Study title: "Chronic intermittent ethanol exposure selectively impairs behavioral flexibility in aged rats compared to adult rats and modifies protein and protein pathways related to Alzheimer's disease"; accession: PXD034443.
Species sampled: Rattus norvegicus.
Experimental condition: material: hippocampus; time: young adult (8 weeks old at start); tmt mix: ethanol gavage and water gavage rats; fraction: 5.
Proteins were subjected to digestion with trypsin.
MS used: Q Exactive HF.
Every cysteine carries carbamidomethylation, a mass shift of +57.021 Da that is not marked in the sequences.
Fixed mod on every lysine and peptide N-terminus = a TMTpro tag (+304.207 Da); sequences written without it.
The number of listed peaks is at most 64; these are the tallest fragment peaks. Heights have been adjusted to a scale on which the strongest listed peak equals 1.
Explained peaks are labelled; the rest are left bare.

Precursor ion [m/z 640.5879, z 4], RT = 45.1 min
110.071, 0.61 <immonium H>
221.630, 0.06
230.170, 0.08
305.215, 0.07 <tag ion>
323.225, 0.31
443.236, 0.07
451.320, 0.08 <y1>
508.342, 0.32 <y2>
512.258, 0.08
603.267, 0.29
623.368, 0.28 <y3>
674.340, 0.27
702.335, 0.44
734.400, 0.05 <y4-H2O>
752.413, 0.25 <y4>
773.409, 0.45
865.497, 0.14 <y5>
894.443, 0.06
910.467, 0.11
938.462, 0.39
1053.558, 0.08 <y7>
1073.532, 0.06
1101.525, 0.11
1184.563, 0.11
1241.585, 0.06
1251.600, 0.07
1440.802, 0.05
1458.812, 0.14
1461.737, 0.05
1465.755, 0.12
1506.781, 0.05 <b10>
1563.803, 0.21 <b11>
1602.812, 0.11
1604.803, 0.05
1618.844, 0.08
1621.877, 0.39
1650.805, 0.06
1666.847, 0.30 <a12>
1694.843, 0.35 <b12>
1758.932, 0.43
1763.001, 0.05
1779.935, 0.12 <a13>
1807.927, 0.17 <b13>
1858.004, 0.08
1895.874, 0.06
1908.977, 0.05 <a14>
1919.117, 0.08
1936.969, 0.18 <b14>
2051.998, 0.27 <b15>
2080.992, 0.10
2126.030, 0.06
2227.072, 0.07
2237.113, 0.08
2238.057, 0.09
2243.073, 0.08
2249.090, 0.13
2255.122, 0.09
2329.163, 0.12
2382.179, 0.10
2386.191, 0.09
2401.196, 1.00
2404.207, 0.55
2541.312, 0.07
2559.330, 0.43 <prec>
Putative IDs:
  RGQTCVVHYTGMLEDGK: 0.90
Molecular formula: C97[13C]14H181N27[15N]4O33S2
Theoretical neutral mass: 2558.3231 Da
Mass error: -0.2 ppm
Intensity explained: 35%
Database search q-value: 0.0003
Species: Rattus norvegicus
Residues the ladder does not order: R1-T10